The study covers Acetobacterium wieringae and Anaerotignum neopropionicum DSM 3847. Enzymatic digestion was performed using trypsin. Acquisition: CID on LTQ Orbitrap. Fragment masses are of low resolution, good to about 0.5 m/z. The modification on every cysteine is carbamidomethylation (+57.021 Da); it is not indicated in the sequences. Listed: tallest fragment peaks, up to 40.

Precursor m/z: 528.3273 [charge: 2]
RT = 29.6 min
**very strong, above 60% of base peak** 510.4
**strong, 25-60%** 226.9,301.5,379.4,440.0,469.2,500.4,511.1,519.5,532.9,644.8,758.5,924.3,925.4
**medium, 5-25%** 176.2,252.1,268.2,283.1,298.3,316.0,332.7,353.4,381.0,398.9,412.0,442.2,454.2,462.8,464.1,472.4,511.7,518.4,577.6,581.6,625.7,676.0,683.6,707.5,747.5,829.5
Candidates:
  ILAGGGKVEVI [very likely, 95%]
PTMs: none | Share of listed intensity explained: 28% | Backbone bonds with an ion: 4 of 10 | Source protein: Large ribosomal subunit protein uL15 (rplO, A0A1F2PLJ5) | Location: 137-147 | Organism: Acetobacterium wieringae | Residues whose order the peaks leave open: K7-V10
Interpreted peaks:
| m/z | ion |
|---|---|
| 519.5 | p-H2O^2 |
| 924.3 | b10 |
| 925.4 | b10 M+1 |
| 226.9 | b2 |
| 758.5 | y8 |
| 469.2 | b6 |
| 829.5 | y9 |
| 298.3 | b3 |
| 462.8 | b10^2 or y10-H2O^2 |